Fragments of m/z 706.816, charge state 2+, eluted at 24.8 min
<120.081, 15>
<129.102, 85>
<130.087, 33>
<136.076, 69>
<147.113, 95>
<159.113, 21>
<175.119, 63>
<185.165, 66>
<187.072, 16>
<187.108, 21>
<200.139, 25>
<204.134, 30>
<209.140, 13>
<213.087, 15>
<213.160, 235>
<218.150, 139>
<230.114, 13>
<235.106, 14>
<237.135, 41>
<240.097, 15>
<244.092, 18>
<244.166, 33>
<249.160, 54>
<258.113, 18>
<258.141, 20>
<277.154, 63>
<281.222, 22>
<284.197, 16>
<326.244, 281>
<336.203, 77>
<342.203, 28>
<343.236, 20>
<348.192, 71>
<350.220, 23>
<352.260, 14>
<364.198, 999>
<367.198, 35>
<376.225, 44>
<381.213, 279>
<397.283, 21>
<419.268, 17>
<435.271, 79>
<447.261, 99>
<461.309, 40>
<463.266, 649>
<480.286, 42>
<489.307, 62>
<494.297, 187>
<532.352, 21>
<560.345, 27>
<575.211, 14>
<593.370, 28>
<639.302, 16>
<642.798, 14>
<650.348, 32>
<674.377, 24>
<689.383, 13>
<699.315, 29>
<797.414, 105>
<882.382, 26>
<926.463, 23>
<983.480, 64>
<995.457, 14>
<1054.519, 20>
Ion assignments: 120.081 [Imm-F]; 175.119 [y1]; 187.072 [b2]; 650.348 [y6]; 797.414 [y7]; 926.463 [y8]; 983.480 [y9]; 1054.519 [y10]
Rank 1: ADDGAGEFSTSVTR
Posterior probability: 85%
Lower-ranked matches: something else [15%]
Backbone bonds with an ion: 7 of 13
From protein: Laminin subunit alpha-5 (LAMA5, O15230)
Observed mass: 1411.617 Da

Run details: Biological source: Homo sapiens. Experimental condition: strain: HBMEC (human brain microvascular endothelial cells). The peptides result from digestion with trypsin. Fragmentation by HCD; spectra measured on Q Exactive HF.